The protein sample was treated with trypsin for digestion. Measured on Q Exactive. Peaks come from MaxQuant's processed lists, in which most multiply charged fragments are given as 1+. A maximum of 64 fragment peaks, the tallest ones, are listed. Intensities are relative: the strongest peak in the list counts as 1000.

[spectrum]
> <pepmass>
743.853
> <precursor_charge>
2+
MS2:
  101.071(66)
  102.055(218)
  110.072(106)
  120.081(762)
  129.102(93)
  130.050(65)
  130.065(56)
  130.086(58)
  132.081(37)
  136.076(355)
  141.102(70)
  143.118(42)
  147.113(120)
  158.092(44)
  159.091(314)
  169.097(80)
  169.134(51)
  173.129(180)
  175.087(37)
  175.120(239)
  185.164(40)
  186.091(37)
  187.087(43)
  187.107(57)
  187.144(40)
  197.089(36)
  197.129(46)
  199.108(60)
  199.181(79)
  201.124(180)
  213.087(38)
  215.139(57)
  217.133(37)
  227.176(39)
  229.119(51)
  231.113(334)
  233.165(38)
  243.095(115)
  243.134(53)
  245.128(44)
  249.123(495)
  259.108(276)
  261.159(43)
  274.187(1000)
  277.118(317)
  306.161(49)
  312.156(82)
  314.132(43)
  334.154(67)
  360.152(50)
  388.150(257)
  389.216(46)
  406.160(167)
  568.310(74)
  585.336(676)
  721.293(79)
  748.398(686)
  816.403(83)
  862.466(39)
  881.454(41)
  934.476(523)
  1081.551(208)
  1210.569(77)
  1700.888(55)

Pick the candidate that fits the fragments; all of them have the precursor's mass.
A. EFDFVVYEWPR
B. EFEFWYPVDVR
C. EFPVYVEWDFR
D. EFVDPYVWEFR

Option B: EFEFWYPVDVR.

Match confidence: 0.99
Labelled peaks:
  102.06 a1+
  120.08 immonium F
  136.08 immonium Y
  158.09 y1-NH3+
  159.09 immonium W
  169.13 internal PV-CO
  175.12 y1+
  197.13 internal PV
  249.12 a2+
  259.11 b2-H2O+
  274.19 y2+
  277.12 b2+
  306.16 internal FW-CO
  312.16 internal PVD
  334.15 internal FW
  388.15 b3-H2O+
  389.22 y3+
  406.16 b3+
  568.31 y5-NH3+
  585.34 y5+
  721.29 b5-H2O+
  748.40 y6+
  934.48 y7+
  1081.55 y8+